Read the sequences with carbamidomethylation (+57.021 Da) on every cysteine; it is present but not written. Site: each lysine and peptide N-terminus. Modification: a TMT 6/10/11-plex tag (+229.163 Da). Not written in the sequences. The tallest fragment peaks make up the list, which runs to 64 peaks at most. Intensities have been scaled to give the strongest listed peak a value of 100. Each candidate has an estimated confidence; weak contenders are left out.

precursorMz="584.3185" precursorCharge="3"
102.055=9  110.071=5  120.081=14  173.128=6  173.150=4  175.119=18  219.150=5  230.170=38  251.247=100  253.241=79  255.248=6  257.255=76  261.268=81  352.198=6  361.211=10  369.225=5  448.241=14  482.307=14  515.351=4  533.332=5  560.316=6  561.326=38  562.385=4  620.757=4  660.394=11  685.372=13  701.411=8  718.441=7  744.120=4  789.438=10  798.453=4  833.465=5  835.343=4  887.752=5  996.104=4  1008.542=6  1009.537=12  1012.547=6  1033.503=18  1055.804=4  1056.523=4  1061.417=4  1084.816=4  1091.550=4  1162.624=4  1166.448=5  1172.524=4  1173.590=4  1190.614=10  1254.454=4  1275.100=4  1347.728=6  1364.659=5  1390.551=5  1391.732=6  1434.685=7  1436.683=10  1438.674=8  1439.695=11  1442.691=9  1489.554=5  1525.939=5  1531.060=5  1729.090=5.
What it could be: {"MSLVEEDGEKR": "high, 99%"}
PTMs: only the fixed ones
Calculated monoisotopic mass: 1749.9337 Da
Matched intensity: 26%
Backbone bonds with an ion: 8 of 10
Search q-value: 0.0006
From protein: Alpha-1,4 glucan phosphorylase (MGAL_10B047227, A0A8B6CW94)
Taxon: Mytilus galloprovincialis
Measured neutral mass: 1749.934 Da
Residues whose order the peaks leave open: G8-K10
Peak identities:
y1: 175.119
y4: 718.441
y5: 833.465
y7: 1091.550
y8: 1190.614
b1: 361.211
b2: 448.241
b3: 561.326
b4: 660.394
b5: 789.438
b7: 1033.503
y2-NH3: 515.351
y4-NH3: 701.411
y8-NH3: 1173.590
a3: 533.332
Imm-E: 102.055
intact tag: 230.170

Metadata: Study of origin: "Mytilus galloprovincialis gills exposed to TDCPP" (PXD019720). The sample under study is from Mytilus galloprovincialis. Conditions of this sample: run type: fraction series; material: gills; mixed conditions: control, solvent control (acetone) and TDCPP 10 µg/L at 7 and 28 days; extract: high pH reversed-phase peptide fraction; fraction: fraction 3. Protease for the digest: trypsin. The instrument in this experiment was LTQ Orbitrap Elite.